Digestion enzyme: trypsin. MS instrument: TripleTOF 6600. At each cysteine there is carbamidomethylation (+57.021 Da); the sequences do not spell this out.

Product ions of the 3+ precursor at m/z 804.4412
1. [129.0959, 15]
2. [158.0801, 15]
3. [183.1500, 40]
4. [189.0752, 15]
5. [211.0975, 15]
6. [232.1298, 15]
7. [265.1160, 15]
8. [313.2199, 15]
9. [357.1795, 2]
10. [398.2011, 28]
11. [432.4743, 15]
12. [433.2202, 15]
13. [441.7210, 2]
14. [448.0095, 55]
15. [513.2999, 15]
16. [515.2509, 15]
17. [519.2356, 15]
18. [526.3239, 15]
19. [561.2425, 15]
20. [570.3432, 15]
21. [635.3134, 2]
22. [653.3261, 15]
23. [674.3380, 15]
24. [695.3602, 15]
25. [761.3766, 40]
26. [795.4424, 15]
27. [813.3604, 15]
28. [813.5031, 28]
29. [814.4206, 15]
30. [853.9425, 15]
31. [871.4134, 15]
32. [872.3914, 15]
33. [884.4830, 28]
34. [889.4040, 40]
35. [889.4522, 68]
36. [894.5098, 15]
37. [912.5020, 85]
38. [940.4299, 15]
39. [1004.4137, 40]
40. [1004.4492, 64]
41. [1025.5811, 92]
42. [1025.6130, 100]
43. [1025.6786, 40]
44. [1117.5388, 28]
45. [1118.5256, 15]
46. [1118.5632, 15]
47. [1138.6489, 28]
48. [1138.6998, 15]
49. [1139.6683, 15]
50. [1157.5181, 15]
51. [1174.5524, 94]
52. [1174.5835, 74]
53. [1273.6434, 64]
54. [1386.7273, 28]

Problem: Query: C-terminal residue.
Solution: Arginine, R.

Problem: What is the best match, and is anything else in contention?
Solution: KIAAAADATVLIVGIDQSIEAEGR
Probability: 99%

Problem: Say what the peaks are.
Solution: 232.1298: y_2 | 561.2425: y_5 | 674.3380: y_6 | 761.3766: y_7 | 889.4522: y_8 | 1004.4492: y_9 | 1117.5388: y_10 | 1174.5835: y_11 | 1273.6434: y_12 | 1386.7273: y_13 | 313.2199: b_3 | 526.3239: b_6 | 912.5020: b_10 | 1025.6130: b_11 | 513.2999: b_11^2 | 1138.6998: b_12 | 871.4134: y_8-H2O | 872.3914: y_8-NH3 | 1157.5181: y_11-NH3 | 695.3602: b_8-NH3 | 795.4424: b_9-H2O | 894.5098: b_10-H2O | 357.1795: internal IDQ | 1118.5256: y_10 13C

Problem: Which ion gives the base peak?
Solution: It is b_11 at m/z 1025.6130: the first 11 residues (KIAAAADATVL), charge 1+.

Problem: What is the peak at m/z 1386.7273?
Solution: mz=1386.7273; ion=y_13; description=the last 13 residues (IVGIDQSIEAEGR), charge 1+

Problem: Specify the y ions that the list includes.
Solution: y2, y5, y6, y7, y8, y9, y10, y11, y12 and y13.